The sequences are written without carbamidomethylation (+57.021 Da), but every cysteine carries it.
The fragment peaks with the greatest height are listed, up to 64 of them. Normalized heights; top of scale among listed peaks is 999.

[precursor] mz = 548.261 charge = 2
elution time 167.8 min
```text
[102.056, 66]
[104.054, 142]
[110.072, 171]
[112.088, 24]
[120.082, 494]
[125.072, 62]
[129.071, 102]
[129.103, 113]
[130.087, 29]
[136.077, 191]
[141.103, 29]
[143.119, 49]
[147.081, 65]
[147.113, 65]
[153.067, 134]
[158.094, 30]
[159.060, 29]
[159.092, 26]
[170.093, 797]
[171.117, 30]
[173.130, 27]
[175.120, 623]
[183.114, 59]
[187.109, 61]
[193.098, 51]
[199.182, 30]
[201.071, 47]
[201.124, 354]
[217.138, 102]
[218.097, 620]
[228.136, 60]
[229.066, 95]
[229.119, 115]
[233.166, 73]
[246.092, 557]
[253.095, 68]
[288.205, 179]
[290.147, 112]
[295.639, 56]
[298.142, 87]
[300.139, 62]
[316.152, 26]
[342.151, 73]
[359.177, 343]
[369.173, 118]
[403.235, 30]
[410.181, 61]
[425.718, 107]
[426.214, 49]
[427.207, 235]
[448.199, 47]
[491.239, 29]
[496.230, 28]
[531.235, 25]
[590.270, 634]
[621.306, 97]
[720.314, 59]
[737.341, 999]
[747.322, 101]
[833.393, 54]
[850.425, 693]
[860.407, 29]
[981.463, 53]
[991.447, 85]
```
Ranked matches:
  NMLFYHDR	near certain, 99%
Modified residues: none | Molecular formula: C49H70N14O13S | Theoretical neutral mass: 1094.4967 Da | Protein: Glycogen phosphorylase, liver form (PYGL, P06737) | Position in protein: 764-771 | Organism: Homo sapiens | Order not fixed by the main ion series: none
Peaks accounted for: 104.054 [imm. M] | 110.072 [imm. H] | 112.088 [imm. R-NH3] | 120.082 [imm. F] | 136.077 [imm. Y] | 158.094 [y1-NH3] | 175.120 [y1] | 218.097 [a2] | 229.066 [b2-NH3] | 246.092 [b2] | 253.095 [internal-HD] | 290.147 [y2] | 295.639 [y4^2+] | 342.151 [b3-NH3] | 359.177 [b3] | 369.173 [y5^2+] | 410.181 [y3-NH3] | 425.718 [y6^2+] | 427.207 [y3] | 448.199 [internal-FYH] | 491.239 [y7^2+] | 590.270 [y4] | 720.314 [y5-NH3] | 737.341 [y5] | 833.393 [y6-NH3] | 850.425 [y6] | 981.463 [y7]

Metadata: The sample was taken from Homo sapiens. Recorded for this sample: method: Q Exactive, LC-MS/MS. Note that fragmentation was by HCD.